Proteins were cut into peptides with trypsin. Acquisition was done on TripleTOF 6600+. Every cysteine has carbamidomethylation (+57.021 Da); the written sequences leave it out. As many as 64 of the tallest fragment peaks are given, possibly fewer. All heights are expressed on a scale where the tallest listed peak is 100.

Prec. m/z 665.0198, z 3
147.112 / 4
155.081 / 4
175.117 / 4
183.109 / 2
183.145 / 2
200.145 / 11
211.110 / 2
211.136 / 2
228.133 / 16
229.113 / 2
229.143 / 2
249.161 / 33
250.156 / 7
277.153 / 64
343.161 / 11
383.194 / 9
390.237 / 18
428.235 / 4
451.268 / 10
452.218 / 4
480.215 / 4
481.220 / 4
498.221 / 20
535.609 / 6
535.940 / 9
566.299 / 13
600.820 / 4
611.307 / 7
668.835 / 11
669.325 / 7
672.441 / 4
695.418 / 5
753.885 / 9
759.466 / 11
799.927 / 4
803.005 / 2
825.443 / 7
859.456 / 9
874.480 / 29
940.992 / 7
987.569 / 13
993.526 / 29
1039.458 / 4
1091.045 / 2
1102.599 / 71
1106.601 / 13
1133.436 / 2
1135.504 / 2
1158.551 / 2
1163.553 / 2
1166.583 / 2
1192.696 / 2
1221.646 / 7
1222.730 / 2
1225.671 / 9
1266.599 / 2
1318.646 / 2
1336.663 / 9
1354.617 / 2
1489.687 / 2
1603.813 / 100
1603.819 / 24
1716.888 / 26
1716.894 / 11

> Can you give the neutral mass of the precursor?
1992.038 Da, from (m/z − 1.00728) × 3.

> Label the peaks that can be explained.
y1+ +R: 175.117
y3+ +YI: 451.268
y4+ +D: 566.299
y6+ +MK: 825.443
y8+ +PA: 993.526
y9+ +L: 1106.601
y10+ +D: 1221.646
y10++: 611.307
y11+ +D: 1336.663
y11++: 668.835
y13++ +GI: 753.885
y14+ +P: 1603.813
y15+ +L: 1716.894
b2+ +LY: 277.153
b3+ +L: 390.237
y11-H2O+: 1318.646
a2+: 249.161
internal-PG: 155.081
internal-PGID: 383.194
internal-PAMK: 428.235
internal-PGIDD: 498.221

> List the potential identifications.
LYLPGIDDLPAMKDYIR
Est. probability: 99%